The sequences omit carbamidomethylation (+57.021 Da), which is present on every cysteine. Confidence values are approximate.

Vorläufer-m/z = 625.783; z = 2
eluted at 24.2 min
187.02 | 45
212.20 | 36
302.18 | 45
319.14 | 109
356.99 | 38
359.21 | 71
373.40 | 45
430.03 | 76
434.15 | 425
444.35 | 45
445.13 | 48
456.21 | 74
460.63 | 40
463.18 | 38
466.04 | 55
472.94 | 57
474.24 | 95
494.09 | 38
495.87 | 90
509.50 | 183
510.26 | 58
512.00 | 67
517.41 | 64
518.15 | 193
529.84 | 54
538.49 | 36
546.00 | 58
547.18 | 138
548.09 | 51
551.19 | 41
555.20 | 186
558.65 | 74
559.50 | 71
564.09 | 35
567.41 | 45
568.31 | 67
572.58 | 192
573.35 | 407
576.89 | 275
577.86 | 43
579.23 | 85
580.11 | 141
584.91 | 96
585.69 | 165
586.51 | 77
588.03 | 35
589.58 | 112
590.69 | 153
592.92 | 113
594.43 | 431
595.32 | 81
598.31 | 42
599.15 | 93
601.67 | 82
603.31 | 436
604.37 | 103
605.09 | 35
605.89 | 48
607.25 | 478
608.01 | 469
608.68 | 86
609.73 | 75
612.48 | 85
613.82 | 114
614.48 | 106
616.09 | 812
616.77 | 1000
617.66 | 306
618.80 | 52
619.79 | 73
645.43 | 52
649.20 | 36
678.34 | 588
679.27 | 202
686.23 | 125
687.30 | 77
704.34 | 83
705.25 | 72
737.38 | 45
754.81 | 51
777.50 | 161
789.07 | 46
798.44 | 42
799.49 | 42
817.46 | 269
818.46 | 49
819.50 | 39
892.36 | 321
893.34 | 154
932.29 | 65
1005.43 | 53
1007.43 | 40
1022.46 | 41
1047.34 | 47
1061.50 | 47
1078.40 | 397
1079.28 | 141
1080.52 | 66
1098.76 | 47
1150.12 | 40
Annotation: 319.14 -> y3 +DGK; 434.15 -> y4 +D; 547.18 -> y5 +I; 678.34 -> y6 +M; 777.50 -> y7 +V; 892.36 -> y8 +D; 1078.40 -> y10 +GE; 590.69 -> y11²⁺ +T; 359.21 -> b4; 474.24 -> b5 +D; 573.35 -> b6 +V; 704.34 -> b7 +M; 817.46 -> b8 +I; 932.29 -> b9 +D; 1047.34 -> b10 +D; 302.18 -> y3-NH3; 1061.50 -> y10-NH3; 212.20 -> b3-H2O; 456.21 -> b5-H2O; 555.20 -> b6-H2O; 686.23 -> b7-H2O; 616.77 -> p-H2O²⁺; 548.09 -> y5 M+1; 679.27 -> y6 M+1; 818.46 -> b8 M+1; 893.34 -> y8 M+1; 1079.28 -> y10 M+1
Proposed sequence: ATGEDVMIDDGK (prob. 99%)
Modified residues: none
Chemical formula: C50H83N13O22S
Theoretical neutral mass: 1249.5496 Da
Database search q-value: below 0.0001
Order not fixed by the main ion series: G3-E4, G11-K12

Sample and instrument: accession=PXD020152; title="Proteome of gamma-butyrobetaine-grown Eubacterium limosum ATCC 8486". The sample was sourced from Eubacterium limosum. The sample: strain: ATCC 8486; genome: CP019962.1; material: cells; treatment: gamma-butyrobetaine as growth substrate; dose: 50 mM; medium: defined anaerobic low salt medium. For digestion, trypsin was used. Mass spectrometer: Orbitrap Fusion. The fragment scans are low resolution (about ±0.5 m/z).